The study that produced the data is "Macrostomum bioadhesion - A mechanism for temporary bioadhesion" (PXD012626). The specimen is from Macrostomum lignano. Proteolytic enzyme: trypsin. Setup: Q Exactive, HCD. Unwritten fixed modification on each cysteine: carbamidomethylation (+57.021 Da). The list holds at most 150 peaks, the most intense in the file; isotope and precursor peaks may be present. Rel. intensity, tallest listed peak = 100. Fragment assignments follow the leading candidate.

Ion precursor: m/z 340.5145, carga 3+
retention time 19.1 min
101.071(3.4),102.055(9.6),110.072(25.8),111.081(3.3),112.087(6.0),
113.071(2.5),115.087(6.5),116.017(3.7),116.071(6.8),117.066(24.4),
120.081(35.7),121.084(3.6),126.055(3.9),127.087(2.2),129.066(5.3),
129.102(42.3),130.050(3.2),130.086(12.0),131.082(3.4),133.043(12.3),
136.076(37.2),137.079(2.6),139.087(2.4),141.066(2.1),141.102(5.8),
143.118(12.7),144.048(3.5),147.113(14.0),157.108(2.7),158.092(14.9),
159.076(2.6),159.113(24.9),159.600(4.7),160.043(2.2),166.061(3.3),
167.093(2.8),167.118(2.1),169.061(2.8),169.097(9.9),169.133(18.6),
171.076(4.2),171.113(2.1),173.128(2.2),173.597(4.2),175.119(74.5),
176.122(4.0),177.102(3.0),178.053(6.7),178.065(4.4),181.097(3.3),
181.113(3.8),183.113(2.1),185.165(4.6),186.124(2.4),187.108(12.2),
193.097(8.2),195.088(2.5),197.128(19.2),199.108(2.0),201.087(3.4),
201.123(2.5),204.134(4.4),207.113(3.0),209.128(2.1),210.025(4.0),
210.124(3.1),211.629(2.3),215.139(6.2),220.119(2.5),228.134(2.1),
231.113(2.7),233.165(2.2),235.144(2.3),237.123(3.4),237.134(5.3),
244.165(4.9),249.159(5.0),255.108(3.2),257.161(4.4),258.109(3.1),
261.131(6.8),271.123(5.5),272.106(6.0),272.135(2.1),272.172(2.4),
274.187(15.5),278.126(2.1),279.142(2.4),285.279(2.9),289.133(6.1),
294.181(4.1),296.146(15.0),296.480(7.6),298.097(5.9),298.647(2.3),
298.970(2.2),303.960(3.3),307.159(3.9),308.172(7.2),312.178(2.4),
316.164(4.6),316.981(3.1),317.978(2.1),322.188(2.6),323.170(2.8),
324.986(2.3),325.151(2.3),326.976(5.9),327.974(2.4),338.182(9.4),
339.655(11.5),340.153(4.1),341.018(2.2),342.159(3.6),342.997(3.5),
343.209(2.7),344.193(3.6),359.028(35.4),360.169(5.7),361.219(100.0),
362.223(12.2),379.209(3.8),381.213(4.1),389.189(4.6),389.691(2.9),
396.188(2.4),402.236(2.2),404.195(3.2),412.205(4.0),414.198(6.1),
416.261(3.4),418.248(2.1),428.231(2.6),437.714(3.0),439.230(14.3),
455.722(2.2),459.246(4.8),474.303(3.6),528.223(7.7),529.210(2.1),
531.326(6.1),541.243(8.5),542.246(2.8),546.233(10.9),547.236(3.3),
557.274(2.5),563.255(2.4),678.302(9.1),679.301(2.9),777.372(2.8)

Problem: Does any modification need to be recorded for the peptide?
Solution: No reportable modification.

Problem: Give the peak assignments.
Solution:
m/z 175.119: y_1+
m/z 274.187: y_2+
m/z 361.219: y_3+
m/z 181.113: y_3++
m/z 474.303: y_4+
m/z 531.326: y_5+
m/z 289.133: b_2+
m/z 360.169: b_3+
m/z 546.233: b_5+
m/z 157.108: y_1-H2O+
m/z 158.092: y_1-NH3+
m/z 257.161: y_2-NH3+
m/z 343.209: y_3-H2O+
m/z 344.193: y_3-NH3+
m/z 271.123: b_2-H2O+
m/z 272.106: b_2-NH3+
m/z 342.159: b_3-H2O+
m/z 528.223: b_5-H2O+
m/z 529.210: b_5-NH3+
m/z 133.043: a_1+
m/z 258.109: internal AEG
m/z 102.055: immonium E
m/z 112.087: immonium R-NH3
m/z 176.122: y_1+ M+1
m/z 362.223: y_3+ M+1
m/z 547.236: b_5+ M+1

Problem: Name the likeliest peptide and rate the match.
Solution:
* CKAEGISVR: confident

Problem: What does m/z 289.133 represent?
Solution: Assignment for m/z 289.133: b_2+, i.e. the first 2 residues (CK), charge 1+.

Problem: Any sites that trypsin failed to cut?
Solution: It contains 1, located after K2.

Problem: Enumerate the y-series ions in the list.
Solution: y1, y2, y3, y4 and y5.

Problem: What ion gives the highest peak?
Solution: The ion observed at m/z 361.219 is y_3+. It represents the last 3 residues (SVR), charge 1+.